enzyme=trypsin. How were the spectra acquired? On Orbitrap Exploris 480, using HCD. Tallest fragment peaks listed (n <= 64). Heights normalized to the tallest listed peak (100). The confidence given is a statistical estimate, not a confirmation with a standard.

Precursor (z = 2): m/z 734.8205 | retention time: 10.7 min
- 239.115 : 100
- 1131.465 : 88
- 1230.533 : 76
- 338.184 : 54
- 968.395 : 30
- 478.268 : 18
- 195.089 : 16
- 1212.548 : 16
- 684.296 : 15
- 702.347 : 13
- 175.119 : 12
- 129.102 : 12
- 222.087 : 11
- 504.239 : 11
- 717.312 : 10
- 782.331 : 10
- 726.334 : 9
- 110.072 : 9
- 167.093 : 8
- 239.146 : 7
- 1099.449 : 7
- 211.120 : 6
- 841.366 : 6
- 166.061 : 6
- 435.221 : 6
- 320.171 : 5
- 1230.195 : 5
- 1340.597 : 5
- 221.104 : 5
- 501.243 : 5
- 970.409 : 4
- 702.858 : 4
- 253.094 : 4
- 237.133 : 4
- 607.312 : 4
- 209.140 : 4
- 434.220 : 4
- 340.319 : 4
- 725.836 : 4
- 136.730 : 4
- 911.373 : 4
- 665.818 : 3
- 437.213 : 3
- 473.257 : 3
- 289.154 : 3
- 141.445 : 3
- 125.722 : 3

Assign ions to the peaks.
110.07: immonium H, 175.12: y1, 209.14: int(HV-CO), 211.12: a2, 221.10: b2-H2O, 237.13: int(HV), 239.12: b2, 320.17: b3-H2O, 338.18: b3, 501.24: b4, 504.24: y4, 684.30: y11++, 782.33: y6, 911.37: y7, 968.40: y8, 1131.47: y9, 1230.53: y10

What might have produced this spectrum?
THVYGEYDEAER - 90%

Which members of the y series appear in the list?
y1, y4, y6, y7, y8, y9, y10 and y11.

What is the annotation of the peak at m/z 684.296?
It is y11++ at m/z 684.296: the last 11 residues (HVYGEYDEAER), charge 2+.

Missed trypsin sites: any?
No missed sites.